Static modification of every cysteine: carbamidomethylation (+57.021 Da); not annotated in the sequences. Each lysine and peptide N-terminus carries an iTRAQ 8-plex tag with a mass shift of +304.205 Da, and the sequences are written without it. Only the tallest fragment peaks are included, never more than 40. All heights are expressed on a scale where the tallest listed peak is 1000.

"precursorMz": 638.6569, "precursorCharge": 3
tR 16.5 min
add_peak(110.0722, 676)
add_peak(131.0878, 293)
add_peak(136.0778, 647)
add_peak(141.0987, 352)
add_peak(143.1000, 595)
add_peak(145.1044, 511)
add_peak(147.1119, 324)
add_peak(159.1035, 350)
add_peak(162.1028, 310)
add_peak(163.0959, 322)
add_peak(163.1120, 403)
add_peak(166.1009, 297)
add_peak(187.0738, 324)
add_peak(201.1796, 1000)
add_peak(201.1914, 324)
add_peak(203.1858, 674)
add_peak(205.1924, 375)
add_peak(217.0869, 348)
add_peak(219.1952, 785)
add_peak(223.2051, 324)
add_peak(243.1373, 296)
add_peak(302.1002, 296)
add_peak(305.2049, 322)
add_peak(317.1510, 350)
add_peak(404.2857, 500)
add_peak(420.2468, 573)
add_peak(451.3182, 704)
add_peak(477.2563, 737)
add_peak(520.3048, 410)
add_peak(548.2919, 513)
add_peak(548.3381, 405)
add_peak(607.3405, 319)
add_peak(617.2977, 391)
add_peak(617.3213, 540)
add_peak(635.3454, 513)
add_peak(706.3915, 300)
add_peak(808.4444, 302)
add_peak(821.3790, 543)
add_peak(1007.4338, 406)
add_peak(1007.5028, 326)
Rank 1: DGASADADVKDEL
Estimated confidence: 90%
Modified residues: only the fixed ones
Elemental formula: C66[13C]14H132N20[15N]2O31
Error: -18.3 ppm
Share of listed intensity explained: 22%
Backbone bonds with an ion: 4 of 12
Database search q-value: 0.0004
Protein: Endoplasmin homolog (Ahy_A07g034704, A0A445CCH7)
Protein positions: 793-805
Organism: Arachis hypogaea
Residues whose order the peaks leave open: S4-D6, A7-L13
Ions assigned:
243.1373 y2-H2O
302.1002 internal-DAD
420.2468 b1
477.2563 b2
520.3048 a3
548.2919 b3
617.3213 b4-H2O
821.3790 b6

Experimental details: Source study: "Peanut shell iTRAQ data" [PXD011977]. Sample origin: Arachis hypogaea. Experimental condition: run type: fraction series; material: shell; extract: high-pH reversed-phase peptide fraction; itraq channels: mixed treatment conditions. The sample was digested using trypsin. The instrument in this experiment was TripleTOF 5600.